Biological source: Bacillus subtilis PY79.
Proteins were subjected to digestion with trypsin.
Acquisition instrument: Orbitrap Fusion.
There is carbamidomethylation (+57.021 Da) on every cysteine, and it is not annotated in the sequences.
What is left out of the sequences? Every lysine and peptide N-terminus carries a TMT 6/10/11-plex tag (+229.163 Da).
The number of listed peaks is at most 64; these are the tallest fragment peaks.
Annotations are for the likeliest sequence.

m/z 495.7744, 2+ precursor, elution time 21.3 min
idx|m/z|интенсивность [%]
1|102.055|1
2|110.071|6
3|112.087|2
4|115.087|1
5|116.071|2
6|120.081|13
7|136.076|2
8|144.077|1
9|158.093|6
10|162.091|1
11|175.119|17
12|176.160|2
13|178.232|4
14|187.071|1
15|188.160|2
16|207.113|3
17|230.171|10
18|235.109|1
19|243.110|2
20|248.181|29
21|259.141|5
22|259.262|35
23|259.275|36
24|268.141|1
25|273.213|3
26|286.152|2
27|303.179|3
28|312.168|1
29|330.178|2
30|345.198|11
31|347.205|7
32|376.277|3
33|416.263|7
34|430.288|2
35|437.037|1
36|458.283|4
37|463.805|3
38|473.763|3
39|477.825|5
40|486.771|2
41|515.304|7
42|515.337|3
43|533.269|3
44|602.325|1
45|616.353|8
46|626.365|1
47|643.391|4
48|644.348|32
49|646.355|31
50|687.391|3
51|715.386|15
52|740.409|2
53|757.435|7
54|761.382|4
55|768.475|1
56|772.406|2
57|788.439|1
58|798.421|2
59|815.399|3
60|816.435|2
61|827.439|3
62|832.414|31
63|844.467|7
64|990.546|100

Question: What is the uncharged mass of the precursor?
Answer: 989.534 Da, i.e. (m/z − 1.00728) × 2.

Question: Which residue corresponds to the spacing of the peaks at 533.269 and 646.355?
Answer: The distance between the peaks is 113.086, which fits the residue mass of leucine or isoleucine (L/I), 113.084.

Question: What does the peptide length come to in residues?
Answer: A total of 7 residues.

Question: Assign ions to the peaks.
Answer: y1 (175.119); y3 (347.205); y5 (533.269); y6 (646.355); b1 (345.198); b2 (458.283); b3 (515.304); b4 (644.348); b5 (715.386); b6 (816.435); y1-NH3 (158.093); y2-NH3 (259.141); y3-NH3 (330.178); b6-H2O (798.421); a2 (430.288); a4 (616.353); a5 (687.391); a6 (788.439); precursor-H2O²⁺ (486.771); precursor (990.546); imm(E) (102.055); imm(R-NH3) (112.087); whole tag (230.171)

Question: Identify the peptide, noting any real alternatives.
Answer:
  DLGEATR, confident